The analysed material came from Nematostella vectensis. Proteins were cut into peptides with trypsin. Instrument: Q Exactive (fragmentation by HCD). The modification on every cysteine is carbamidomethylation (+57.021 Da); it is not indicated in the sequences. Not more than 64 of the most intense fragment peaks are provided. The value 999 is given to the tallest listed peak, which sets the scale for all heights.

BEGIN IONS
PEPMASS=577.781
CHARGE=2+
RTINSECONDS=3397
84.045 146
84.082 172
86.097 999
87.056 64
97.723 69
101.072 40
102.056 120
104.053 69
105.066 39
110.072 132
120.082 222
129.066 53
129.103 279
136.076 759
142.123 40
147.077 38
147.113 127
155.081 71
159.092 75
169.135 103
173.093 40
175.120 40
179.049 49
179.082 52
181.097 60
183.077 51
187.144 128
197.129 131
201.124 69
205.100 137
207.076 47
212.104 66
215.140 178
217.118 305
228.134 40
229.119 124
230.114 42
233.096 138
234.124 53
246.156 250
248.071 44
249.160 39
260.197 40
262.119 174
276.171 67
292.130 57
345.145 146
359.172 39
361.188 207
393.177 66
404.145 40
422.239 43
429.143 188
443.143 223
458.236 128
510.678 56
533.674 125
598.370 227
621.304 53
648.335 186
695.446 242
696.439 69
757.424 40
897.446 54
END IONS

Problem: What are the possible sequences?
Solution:
#1 QEYLYPDAR - firm, 99%

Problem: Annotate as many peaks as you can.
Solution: 84.05 (immonium E-H2O); 86.10 (immonium L/I); 101.07 (a1); 102.06 (immonium E); 136.08 (immonium Y); 175.12 (y1); 230.11 (a2); 246.16 (y2); 361.19 (y3); 393.18 (a3); 404.15 (b3-NH3); 458.24 (y4); 621.30 (y5); 897.45 (y7)